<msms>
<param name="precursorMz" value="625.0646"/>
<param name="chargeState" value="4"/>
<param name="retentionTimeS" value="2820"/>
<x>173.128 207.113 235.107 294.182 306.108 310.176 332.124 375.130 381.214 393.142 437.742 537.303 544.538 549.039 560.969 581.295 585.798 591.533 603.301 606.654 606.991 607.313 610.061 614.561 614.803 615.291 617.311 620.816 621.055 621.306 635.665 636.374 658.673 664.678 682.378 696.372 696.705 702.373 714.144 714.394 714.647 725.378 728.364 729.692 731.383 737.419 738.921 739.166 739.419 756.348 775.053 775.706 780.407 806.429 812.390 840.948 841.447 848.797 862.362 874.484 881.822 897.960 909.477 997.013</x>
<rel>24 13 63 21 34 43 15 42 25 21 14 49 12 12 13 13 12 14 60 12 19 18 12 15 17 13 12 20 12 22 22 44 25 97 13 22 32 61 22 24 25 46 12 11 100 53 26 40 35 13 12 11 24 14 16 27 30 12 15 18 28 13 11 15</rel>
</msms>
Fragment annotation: 294.182 y2 +FK | 381.214 y3 +S | 537.303 y5 +GV | 636.374 y6 +V | 737.419 y7 +T | 874.484 y8 +H | 437.742 y8 2+ | 840.948 y15 2+ | 560.969 y15 3+ | 909.477 y16 2+ +H | 606.654 y16 3+ | 635.665 y17 3+ +S | 664.678 y18 3+ +S | 702.373 y19 3+ +L | 731.383 y20 3+ +S | 780.407 y21 3+ +F | 306.108 b2 +(carb)-DF | 393.142 b3 +S | 812.390 b14 2+ | 310.176 y6-NH3 2+ | 375.130 b3-H2O | 620.816 p-NH3 4+ | 207.113 internal FS-CO | 235.107 internal FS | 606.991 y16 3+ M+1 | 841.447 y15 2+ M+1
Peptide: (carb)-DFSLSSHHQRGQSLHTVGVSFK [0.99]
Modifications: carbamylation on the N-terminus
Elemental formula: C108H165N35O34
Calculated mass: 2496.2258 Da
Precursor mass error: +1.4 ppm
Matched intensity: 54%
Precursor neutral mass: 2496.229 Da

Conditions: Sampled organism(s): Homo sapiens. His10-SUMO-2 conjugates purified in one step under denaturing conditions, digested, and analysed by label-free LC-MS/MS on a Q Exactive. The sample: strain: U2OS; treatment: hydroxyurea; time: 24 h; extract: His10-SUMO-2 conjugate purification (denaturing). Proteolysis was carried out with trypsin. Fragmentation was carried out by HCD.